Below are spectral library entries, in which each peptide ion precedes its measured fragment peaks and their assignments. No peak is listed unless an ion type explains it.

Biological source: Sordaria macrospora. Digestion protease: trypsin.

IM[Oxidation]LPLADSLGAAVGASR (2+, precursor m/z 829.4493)
175.119 5 y1
183.149 6 internal LP-CO
197.129 3 b2-CH4SO
211.144 7 internal LP
228.134 3 internal AVG
233.130 4 a2
261.127 52 b2
282.181 3 internal PLA
310.212 3 b3-CH4SO
356.195 6 b3-H2O
374.208 18 b3
390.207 9 y4
397.208 8 internal PLAD
471.260 2 b4
489.278 4 y5
560.318 6 y6
631.352 4 y7
642.847 13 y14(2+)
688.373 23 y8
699.391 8 y15(2+)
801.461 8 y9
888.488 25 y10
1003.519 27 y11
1074.554 27 y12
1187.641 10 y13
1266.684 2 y14-H2O
1284.690 100 y14
1397.766 21 y15
Confidence: 0.99

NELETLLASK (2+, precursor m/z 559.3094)
84.045 11 immonium E-H2O
84.081 7 immonium K-NH3
86.097 61 immonium L/I
87.056 29 a1
102.055 34 immonium E
129.102 19 y1-H2O
130.086 6 y1-NH3
147.113 17 y1
197.129 3 internal TL-H2O
215.138 16 internal TL
216.097 90 a2
226.082 54 b2-H2O
227.068 3 b2-NH3
234.145 26 y2
243.135 8 internal EL
244.093 99 b2
305.182 49 y3
326.172 12 internal LET-H2O
328.222 7 internal TLL
339.167 5 b3-H2O
340.150 11 b3-NH3
344.181 16 internal LET
357.177 28 b3
418.265 32 y4
457.265 12 internal LETL
531.351 24 y5
614.382 4 y6-H2O
632.397 65 y6
743.432 19 y7-H2O
761.440 100 y7
856.507 5 y8-H2O
874.523 91 y8
Confidence: 0.99